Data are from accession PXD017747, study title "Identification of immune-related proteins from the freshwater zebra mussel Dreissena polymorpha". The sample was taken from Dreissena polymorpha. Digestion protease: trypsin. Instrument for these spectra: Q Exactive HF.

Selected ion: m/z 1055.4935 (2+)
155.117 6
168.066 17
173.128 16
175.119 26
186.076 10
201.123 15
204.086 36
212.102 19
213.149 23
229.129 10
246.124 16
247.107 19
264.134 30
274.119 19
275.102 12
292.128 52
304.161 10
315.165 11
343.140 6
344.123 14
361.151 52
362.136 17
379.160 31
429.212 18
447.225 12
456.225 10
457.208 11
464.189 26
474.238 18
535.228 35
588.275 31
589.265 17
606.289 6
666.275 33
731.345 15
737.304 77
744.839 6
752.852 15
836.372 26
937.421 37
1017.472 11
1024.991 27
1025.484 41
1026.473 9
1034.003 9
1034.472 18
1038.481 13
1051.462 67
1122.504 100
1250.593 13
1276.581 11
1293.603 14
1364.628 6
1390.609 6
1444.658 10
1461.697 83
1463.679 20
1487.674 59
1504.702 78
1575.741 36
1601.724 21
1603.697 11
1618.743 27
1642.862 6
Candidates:
- QYSINPNK[+43.0058]ANTVAMAC[+57.0215]ER (90%)
Elemental formula: C86H140N28O30S2
Calculated monoisotopic mass: 2108.9732 Da
Precursor error: -0.3 ppm
Intensity explained: 67%
Source protein: NTR domain-containing protein (DPMN_172131, A0A9D4E2J1)
Protein positions: 1558-1575
Species: Dreissena polymorpha
Neutral mass: 2108.972 Da
Order not fixed by the main ion series: Q1-Y2, P6-N7
Fragment assignments: 173.128: int(SI-CO), 175.119: y1, 201.123: int(SI), 212.102: int(NP), 264.134: a2, 274.119: b2-H2O, 275.102: b2-NH3, 292.128: b2, 304.161: y2, 315.165: int(SIN), 361.151: b3-H2O, 362.136: b3-NH3, 379.160: b3, 464.189: y3, 474.238: b4-H2O, 535.228: y4, 588.275: b5-H2O, 589.265: b5-NH3, 606.289: b5, 666.275: y5, 737.304: y6, 752.852: y13++, 836.372: y7, 937.421: y8, 1051.462: y9, 1122.504: y10, 1276.581: y11-NH3, 1293.603: y11, 1390.609: y12-NH3, 1487.674: y13-NH3, 1504.702: y13, 1575.741: b14, 1601.724: y14-NH3, 1618.743: y14